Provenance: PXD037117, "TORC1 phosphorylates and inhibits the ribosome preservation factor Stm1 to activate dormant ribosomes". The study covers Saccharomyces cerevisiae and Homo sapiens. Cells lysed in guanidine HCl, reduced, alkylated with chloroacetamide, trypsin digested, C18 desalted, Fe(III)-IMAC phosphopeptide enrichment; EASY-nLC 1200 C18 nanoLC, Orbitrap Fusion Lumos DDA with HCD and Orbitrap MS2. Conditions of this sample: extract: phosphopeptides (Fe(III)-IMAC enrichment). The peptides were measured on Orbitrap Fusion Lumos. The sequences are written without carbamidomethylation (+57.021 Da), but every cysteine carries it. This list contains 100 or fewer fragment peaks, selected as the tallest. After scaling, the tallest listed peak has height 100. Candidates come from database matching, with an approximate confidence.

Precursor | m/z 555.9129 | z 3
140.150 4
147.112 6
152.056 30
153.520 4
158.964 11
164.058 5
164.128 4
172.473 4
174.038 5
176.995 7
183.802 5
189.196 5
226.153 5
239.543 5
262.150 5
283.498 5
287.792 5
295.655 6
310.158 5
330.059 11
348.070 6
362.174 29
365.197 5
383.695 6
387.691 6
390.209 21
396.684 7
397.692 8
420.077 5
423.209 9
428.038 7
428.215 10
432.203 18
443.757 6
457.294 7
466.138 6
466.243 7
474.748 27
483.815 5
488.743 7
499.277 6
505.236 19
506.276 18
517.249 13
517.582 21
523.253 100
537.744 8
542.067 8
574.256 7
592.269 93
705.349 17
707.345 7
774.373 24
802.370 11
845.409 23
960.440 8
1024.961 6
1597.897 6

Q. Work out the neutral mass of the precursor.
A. 1664.717 Da [(m/z − 1.00728) × 3].

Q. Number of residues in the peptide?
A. Its length is 15 residues.

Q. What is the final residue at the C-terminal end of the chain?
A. Arginine, i.e. R.

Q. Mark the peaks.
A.
- y2, 262.15
- b6-18(2+), 295.66
- b7(2+), 362.17
- y7-98(2+), 387.69
- y3, 390.21
- b8(2+), 397.69
- y8-98(2+), 423.21
- b9-98(2+), 432.20
- b10-98(2+), 488.74
- y4, 505.24
- parent-98(3+), 523.25
- y5-18, 574.26
- y5, 592.27
- y6, 705.35
- y7-98, 774.37
- y8-98, 845.41
- y9-98, 960.44

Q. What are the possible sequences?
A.
1) HGKTPSDAS[+79.9663]ISDQSR, secure

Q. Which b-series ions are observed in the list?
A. b7 and b8.

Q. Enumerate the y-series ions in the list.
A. y2, y3, y4, y5 and y6.